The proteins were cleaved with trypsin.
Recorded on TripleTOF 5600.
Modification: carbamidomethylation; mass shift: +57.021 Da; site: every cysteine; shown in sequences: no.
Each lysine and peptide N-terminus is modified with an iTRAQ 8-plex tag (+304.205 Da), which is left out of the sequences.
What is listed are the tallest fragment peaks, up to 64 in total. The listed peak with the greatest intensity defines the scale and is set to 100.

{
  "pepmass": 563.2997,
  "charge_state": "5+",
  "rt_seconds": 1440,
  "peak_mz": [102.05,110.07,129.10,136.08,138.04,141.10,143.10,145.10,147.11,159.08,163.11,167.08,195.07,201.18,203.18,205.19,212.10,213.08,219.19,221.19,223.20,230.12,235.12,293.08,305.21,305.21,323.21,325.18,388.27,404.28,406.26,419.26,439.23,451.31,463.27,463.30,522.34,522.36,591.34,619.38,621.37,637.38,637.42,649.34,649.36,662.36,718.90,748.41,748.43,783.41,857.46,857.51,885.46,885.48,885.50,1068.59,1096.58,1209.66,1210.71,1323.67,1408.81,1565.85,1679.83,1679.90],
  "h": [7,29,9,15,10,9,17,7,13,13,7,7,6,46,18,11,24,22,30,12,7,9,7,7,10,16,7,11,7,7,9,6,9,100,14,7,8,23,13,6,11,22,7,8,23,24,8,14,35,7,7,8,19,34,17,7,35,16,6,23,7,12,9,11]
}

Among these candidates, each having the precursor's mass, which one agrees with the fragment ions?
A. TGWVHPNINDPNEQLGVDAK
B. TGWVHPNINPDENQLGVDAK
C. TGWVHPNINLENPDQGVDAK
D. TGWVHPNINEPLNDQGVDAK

C, peptide TGWVHPNINLENPDQGVDAK.

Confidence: 0.99
Peak assignments: 451.31 (y1); 522.36 (y2); 637.38 (y3); 406.26 (b1); 463.27 (b2); 649.36 (b3); 748.43 (b4); 885.50 (b5); 1096.58 (b7); 1209.66 (b8); 662.36 (b9^2); 718.90 (b10^2); 1565.85 (b11); 783.41 (b11^2); 1679.90 (b12); 619.38 (y3-H2O); 621.37 (a3); 1068.59 (a7); 212.10 (PN internal); 235.12 (HP internal); 439.23 (PNIN internal); 102.05 (imm(E)); 110.07 (imm(H))